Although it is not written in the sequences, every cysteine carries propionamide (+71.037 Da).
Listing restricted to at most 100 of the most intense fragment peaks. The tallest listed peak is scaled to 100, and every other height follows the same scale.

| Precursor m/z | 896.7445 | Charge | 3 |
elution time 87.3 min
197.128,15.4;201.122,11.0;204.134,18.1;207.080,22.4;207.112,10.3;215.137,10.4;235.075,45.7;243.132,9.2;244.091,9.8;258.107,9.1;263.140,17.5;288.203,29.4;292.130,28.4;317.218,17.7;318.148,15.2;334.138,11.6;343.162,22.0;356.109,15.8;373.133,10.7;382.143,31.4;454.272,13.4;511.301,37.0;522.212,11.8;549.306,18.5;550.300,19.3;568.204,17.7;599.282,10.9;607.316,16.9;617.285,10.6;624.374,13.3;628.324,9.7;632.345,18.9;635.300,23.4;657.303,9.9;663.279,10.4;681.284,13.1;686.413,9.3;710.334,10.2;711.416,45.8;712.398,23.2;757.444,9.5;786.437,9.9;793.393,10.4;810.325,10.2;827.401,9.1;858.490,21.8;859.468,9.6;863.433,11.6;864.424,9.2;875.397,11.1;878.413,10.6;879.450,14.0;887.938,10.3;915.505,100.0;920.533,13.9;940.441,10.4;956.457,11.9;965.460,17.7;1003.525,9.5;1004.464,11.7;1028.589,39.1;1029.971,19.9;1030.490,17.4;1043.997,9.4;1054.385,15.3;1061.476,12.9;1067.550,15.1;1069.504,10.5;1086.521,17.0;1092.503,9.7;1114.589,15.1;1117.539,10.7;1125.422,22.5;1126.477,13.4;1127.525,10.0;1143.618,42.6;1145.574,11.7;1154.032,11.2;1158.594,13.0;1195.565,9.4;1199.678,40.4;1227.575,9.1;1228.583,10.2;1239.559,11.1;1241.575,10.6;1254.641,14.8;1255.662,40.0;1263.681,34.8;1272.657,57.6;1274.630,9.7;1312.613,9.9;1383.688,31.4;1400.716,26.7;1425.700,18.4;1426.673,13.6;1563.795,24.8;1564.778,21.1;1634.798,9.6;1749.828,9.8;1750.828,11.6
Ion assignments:
201.12  int. SL
204.13  y2
207.08  a2
215.14  int. EI-28
235.08  b2
243.13  int. EI
258.11  int. QE
292.13  int. YQ
317.22  y3
334.14  int. FGE
373.13  int. QED
382.14  b3
454.27  y4
511.30  y5
568.20  b5
624.37  y6
628.32  y12-17^2
663.28  b6-18
681.28  b6
711.42  y7
810.33  b7
858.49  y8
915.51  y9
1004.46  y18^2
1028.59  y10
1054.39  b9
1125.42  b10
1143.62  y11
1154.03  y21^2
1227.58  y22^2
1254.64  y12-18
1272.66  y12
1383.69  y13-17
1400.72  y13
1563.80  y14
1634.80  y15
1749.83  y16
1750.83  y16 13C
Peptide call: M(ox)SFGEIEEDAYQEDLGFSLGHLGK [99%]
Mass error: +2.1 ppm
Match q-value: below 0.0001
Protein: U4/U6 small nuclear ribonucleoprotein Prp31 (PRPF31, Q8WWY3)
Protein positions: 378-401
Taxon: Homo sapiens
Precursor neutral mass: 2687.212 Da

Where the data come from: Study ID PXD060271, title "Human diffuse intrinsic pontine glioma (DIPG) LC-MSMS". The biological material was derived from Homo sapiens. Proteins were digested with trypsin. These are HCD spectra acquired on Q Exactive HF.